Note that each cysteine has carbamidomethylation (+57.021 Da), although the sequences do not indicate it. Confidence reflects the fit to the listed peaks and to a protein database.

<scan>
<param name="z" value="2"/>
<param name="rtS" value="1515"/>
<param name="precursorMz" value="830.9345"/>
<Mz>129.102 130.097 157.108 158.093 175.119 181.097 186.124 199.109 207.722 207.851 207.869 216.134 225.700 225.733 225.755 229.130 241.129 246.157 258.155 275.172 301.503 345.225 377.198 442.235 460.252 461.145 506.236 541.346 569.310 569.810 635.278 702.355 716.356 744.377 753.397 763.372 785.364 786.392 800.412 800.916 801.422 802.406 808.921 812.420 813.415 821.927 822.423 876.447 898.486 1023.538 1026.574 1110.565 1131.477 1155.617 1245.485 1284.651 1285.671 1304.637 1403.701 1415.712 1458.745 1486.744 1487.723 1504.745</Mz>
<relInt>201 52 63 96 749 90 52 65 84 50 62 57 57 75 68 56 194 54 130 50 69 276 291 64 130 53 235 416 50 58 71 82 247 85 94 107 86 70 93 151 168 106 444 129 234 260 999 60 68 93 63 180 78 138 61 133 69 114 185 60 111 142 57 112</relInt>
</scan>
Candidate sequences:
1. TRVGHSFIKEEMAR | secure
Modifications: none; Theoretical neutral mass: 1659.8515 Da; Taxon: Streptomyces peucetius; Observed mass: 1659.854 Da; Order taken from the database: T1-R2, G4-H5
Peak identities:
- 822.42: precursor-NH3++
- 175.12: y(1)
- 377.20: y(3)
- 821.93: precursor-H2O++
- 506.24: y(4)
- 241.13: b(2)-NH3
- 1403.70: y(12)
- 1110.57: y(9)
- 1486.74: b(13)
- 1155.62: b(10)
- 1284.65: b(11)
- 258.16: b(2)
- 1304.64: y(11)
- 1458.75: a(13)
- 763.37: y(6)
- 158.09: y(1)-NH3
- 1023.54: y(8)
- 702.36: y(12)++
- 635.28: y(5)
- 898.49: b(8)
- 157.11: y(1)-H2O
- 1026.57: b(9)
- 1415.71: b(12)
- 876.45: y(7)
- 569.81: b(10)-NH3++
- 229.13: y(2)-NH3
- 246.16: y(2)
- 569.31: b(10)-H2O++

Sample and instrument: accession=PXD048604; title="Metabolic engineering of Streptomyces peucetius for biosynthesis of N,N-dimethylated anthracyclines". Taxonomy: Streptomyces peucetius subsp. caesius. The enzyme used for digestion was trypsin. Spectra from Q Exactive HF, fragmentation method HCD.